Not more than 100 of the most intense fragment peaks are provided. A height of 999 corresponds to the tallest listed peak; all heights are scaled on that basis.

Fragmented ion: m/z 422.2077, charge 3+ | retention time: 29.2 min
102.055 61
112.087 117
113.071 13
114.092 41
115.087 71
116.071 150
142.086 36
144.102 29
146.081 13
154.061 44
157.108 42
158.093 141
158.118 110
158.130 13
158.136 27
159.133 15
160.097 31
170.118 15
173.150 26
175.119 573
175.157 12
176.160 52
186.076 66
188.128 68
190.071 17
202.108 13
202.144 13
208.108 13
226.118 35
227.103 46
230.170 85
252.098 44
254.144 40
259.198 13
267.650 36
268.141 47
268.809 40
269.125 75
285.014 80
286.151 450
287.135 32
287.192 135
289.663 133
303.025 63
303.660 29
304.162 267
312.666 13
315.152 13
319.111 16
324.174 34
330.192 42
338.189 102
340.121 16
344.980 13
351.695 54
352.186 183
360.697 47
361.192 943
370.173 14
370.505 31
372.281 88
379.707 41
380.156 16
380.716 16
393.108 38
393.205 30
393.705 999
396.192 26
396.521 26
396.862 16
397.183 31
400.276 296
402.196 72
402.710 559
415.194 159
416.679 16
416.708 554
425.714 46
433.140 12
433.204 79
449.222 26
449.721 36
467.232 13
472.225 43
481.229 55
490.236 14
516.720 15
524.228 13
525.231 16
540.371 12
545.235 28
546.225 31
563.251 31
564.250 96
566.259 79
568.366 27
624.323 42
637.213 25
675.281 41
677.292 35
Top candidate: [TMT6plex]-GIPAPEEER with a calcium ion in place of two protons (+37.947 Da); the site is not settled (0.90)
Protein: Activator of 90 kDa heat shock protein ATPase homolog 1 (Ahsa1, Q8BK64); Position in protein: 306-314; Organism: Mus musculus; Measured neutral mass: 1263.601 Da
Annotation:
175.119 → y1
304.162 → y2
433.204 → y3
287.192 → b1
400.276 → b2
568.366 → b4
157.108 → y1-H2O
158.093 → y1-NH3
286.151 → y2-H2O
287.135 → y2-NH3
415.194 → y3-H2O
340.121 → y5-H2O++
259.198 → a1
372.281 → a2
540.371 → a4
433.140 → internal PAPE[Cation:Ca]
102.055 → E immonium
112.087 → R-NH3 immonium
230.170 → tag ion

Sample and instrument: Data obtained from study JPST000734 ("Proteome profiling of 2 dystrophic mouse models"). The biological source of the sample is Mus musculus. Conditions of this sample: strain: C57BL/6 background; material: tibialis anterior muscle; health: mixed: healthy and Duchenne muscular dystrophy models; time: 16 weeks of age; multiplexed genotypes: wild type, mdx, mdx52 (3 mice each); fraction: IEF fraction 35. Proteins were cut into peptides with trypsin. How were the spectra acquired? On Q Exactive, using HCD.